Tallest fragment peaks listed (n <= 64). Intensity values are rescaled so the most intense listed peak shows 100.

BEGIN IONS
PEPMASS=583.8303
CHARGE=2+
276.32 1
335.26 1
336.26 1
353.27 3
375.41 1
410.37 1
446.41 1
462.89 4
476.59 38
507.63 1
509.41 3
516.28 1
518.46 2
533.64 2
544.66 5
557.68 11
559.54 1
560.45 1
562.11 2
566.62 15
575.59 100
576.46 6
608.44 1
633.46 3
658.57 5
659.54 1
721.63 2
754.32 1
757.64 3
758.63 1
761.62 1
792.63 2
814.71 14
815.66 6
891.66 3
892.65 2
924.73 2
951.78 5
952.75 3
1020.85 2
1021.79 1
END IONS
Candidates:
- TNHGVVLAVEK - 99%
Modifications: none
Theoretical neutral mass: 1165.6455 Da
Bond coverage: 9 of 10
Stretches of unproven order: E10-K11
Peaks accounted for: 276.32 is y2, 375.41 is y3, 446.41 is y4, 658.57 is y6, 757.64 is y7, 814.71 is y8, 951.78 is y9, 476.59 is y9 2+, 533.64 is y10 2+, 353.27 is b3, 509.41 is b5, 608.44 is b6, 792.63 is b8, 891.66 is b9, 659.54 is y6 isotope, 758.63 is y7 isotope, 815.66 is y8 isotope, 892.65 is b9 isotope, 952.75 is y9 isotope

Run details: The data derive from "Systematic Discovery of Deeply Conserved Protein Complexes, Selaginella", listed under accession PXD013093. Material from Selaginella moellendorffii was analysed. Sample details: run type: fraction series; material: green tissue; extract: native protein extract, size exclusion chromatography; fraction: SEC fraction 12. Enzymatic digestion was performed using trypsin. Instrument of acquisition: Orbitrap Fusion Lumos. Fragment m/z values are accurate only to about 0.5.